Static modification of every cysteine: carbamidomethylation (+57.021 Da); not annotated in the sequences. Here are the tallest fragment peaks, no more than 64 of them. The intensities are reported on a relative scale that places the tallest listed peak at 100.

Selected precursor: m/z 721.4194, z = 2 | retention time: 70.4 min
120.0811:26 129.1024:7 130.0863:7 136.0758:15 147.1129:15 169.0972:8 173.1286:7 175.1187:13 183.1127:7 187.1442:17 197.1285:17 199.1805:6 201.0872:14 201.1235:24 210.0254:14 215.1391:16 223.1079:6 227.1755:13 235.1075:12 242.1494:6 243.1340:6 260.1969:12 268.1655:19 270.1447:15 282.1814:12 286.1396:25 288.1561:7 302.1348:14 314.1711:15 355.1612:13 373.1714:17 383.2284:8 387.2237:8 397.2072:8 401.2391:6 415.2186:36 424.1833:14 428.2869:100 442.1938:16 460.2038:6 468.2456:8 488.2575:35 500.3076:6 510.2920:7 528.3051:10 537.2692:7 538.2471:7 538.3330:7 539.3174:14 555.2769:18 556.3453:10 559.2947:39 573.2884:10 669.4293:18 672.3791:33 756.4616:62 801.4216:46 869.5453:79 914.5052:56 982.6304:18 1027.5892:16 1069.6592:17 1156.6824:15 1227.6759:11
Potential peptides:
1) GDISSIISLQPALK (firm)
Modified residues: none
Monoisotopic mass: 1440.8188 Da
Matched intensity: 50%
Bond coverage: 10 of 13
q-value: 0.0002
Source protein: Superoxide dismutase (PLOB_00028443, A0ABN8NUI1)
Location: 78-91
Protein's organism: Porites lobata
Interpreted peaks: [(129.1024, "y_1-H2O"), (130.0863, "y_1-NH3"), (147.1129, "y_1"), (169.0972, "internal PA"), (173.1286, "internal IS-CO"), (183.1127, "internal IS-H2O"), (199.1805, "internal II-CO"), (201.1235, "internal IS"), (227.1755, "internal II"), (242.1494, "internal LQ"), (260.1969, "y_2"), (270.1447, "internal ISS-H2O"), (282.1814, "internal PAL"), (286.1396, "b_3"), (288.1561, "internal ISS"), (355.1612, "b_4-H2O"), (373.1714, "b_4"), (401.2391, "internal ISSI"), (428.2869, "y_4"), (442.1938, "b_5-H2O"), (460.2038, "b_5"), (539.3174, "y_5-NH3"), (555.2769, "b_6-H2O"), (556.3453, "y_5"), (573.2884, "b_6"), (669.4293, "y_6"), (756.4616, "y_7"), (869.5453, "y_8"), (982.6304, "y_9"), (1069.6592, "y_10")]

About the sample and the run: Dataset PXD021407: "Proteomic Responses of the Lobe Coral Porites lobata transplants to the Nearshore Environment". The sample was obtained from Porites lobata. Sample details: material: coral fragment; extract: host S9 post-mitochondrial protein fraction, tryptic digest. Enzyme used for proteolysis: trypsin. Which instrument and fragmentation? Q Exactive and HCD.